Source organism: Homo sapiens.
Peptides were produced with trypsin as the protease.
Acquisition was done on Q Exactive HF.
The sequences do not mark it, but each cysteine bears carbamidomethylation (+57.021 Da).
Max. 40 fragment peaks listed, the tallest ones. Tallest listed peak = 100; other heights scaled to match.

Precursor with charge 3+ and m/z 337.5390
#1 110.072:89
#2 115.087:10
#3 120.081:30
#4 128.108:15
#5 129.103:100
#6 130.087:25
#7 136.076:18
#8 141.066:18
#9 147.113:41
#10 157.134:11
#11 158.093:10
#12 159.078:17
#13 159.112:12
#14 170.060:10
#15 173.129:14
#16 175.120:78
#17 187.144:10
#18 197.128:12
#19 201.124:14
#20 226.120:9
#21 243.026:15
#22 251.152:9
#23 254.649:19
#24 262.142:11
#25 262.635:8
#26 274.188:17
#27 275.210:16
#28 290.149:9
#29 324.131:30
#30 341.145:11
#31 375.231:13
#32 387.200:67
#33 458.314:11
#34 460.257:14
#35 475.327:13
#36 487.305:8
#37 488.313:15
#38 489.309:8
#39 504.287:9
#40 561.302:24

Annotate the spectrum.
y(1)+ = 147.11, y(2)+ = 275.21, y(4)+ = 475.33, b(3)+ = 324.13, y(1)-H2O+ = 129.10, y(1)-NH3+ = 130.09, a(2)+ = 159.08, H immonium = 110.07

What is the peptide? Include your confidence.
GEHLVSIKK - 0.95

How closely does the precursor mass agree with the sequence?
theoretical_mz=337.5380; error=+3.1 ppm.

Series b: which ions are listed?
b3.

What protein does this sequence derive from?
Filamin-B (FLNB, O75369), residues 1972 to 1980.

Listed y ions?
y1, y2 and y4.